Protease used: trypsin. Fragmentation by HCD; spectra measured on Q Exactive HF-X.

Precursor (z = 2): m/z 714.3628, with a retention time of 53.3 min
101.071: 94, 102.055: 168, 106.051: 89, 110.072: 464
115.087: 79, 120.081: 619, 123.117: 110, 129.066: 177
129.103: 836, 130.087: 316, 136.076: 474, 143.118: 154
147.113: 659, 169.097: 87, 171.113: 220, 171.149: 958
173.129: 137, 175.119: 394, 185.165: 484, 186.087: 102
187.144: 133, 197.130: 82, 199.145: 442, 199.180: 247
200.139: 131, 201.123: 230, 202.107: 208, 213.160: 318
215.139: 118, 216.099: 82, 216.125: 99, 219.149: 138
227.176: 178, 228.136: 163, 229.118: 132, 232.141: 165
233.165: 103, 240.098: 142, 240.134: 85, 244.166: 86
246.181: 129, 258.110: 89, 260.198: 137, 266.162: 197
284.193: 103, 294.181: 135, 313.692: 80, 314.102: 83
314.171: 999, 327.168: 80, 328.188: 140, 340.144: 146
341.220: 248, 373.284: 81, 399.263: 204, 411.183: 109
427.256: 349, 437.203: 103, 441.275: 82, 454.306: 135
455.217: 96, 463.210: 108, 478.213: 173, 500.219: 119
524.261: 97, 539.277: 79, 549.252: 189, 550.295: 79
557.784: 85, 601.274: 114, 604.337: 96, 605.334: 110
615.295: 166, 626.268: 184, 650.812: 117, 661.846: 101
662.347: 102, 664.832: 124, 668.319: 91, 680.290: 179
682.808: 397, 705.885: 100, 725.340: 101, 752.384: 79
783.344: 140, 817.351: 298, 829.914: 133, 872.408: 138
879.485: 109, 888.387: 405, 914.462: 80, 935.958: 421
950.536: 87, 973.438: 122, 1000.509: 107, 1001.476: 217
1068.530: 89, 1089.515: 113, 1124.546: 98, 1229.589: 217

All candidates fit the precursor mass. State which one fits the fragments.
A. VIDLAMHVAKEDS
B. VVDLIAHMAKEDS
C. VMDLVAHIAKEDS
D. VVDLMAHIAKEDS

B, that is, VVDLIAHMAKEDS.

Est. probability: 99%
Marked peaks: imm(E) (102.055); y1+ (106.051); imm(H) (110.072); a2+ (171.149); b2+ (199.145); b3+ (314.171); int VDL (328.188); int AHM (340.144); a4+ (399.263); int AHMA (411.183); b4+ (427.256); int VDLI (441.275); y4+ (478.213); y5+ (549.252); y10++ (557.784); b11++ (604.337); y11++ (615.295); b12++ (661.846); b12++ iso1 (662.347); y12++ (664.832); y6+ (680.290); y7+ (817.351); b8+ (879.485); y8+ (888.387); y9+ (1001.476); y11+ (1229.589)